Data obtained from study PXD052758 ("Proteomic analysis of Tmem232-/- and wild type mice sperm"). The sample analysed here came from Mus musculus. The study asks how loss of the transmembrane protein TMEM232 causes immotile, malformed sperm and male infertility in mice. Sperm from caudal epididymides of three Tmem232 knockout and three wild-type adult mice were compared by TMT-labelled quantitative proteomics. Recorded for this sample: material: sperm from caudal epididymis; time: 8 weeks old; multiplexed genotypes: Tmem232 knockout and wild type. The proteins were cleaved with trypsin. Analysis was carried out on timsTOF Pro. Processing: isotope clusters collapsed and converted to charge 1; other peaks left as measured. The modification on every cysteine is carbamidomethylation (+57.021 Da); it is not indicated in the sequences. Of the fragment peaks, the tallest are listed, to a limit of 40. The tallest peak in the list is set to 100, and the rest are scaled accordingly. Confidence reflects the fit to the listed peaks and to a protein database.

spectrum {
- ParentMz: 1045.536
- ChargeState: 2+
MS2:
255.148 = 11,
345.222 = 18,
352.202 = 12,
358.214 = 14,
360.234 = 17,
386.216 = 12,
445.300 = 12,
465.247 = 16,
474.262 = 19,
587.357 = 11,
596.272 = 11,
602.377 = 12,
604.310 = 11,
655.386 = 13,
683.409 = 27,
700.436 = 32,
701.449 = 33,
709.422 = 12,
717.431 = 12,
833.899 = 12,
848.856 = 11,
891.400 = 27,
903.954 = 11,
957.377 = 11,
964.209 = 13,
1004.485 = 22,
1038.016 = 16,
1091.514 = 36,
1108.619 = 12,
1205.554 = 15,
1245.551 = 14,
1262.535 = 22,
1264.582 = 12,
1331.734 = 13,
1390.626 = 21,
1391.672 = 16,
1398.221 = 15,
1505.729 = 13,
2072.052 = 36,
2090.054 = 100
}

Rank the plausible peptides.
LVFLNLQGNSLCQEEGIR
Match confidence: 0.99
Lower-ranked matches: n/a

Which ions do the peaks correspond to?
  2090.054 parent
  1091.514 y9
  700.436 b6
  891.400 y7
  683.409 b6-NH3
  1004.485 y8
  1390.626 y12
  474.262 y4
  345.222 y3
  360.234 b3
  1205.554 y10
  1245.551 y11-NH3
  587.357 b5

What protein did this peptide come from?
Geranylgeranyl transferase type-2 subunit alpha (Rabggta, Q9JHK4), residues 535 to 552.

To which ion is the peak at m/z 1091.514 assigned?
m/z 1091.514 corresponds to y9, i.e. the last 9 residues (SLCQEEGIR), charge 1+.